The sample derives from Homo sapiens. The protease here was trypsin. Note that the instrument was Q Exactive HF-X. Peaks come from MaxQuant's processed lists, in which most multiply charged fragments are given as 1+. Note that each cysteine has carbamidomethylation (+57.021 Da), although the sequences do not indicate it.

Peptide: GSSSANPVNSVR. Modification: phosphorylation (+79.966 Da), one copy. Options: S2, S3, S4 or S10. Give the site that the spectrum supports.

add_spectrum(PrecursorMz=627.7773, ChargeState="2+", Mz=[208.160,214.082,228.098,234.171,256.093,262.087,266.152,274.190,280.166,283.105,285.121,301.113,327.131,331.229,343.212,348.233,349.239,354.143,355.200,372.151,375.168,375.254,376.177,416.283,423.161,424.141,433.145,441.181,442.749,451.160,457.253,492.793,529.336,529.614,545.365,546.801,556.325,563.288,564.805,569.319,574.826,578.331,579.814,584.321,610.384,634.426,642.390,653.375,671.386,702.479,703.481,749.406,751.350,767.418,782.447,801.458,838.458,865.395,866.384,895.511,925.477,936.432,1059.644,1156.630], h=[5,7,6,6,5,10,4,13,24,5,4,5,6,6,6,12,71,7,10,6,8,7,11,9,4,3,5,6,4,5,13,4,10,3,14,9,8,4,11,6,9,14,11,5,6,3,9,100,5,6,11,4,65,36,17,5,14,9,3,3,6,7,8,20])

The modification resides on S10; written in full, GSSSANPVNS(ph)VR. The ions y6^2 at 376.177, y6 at 751.350 and y7 at 865.395 fit S10 and not S4. Supporting ion data: y6^2 at 376.177, y6 at 751.350 and y7 at 865.395. Fit: S10, not S3. Supporting ion data: y6^2 at 376.177, y6 at 751.350 and y7 at 865.395. Fit: S10, not S2.

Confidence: firm
Annotated peaks: [(274.190, "y2"), (441.181, "y3"), (751.350, "y6"), (376.177, "y6^2"), (865.395, "y7"), (936.432, "y8"), (343.212, "y3-98"), (457.253, "y4-98"), (556.325, "y5-98"), (653.375, "y6-98"), (767.418, "y7-98"), (838.458, "y8-98"), (925.477, "y9-98"), (214.082, "b3-18"), (301.113, "b4-18"), (372.151, "b5-18")]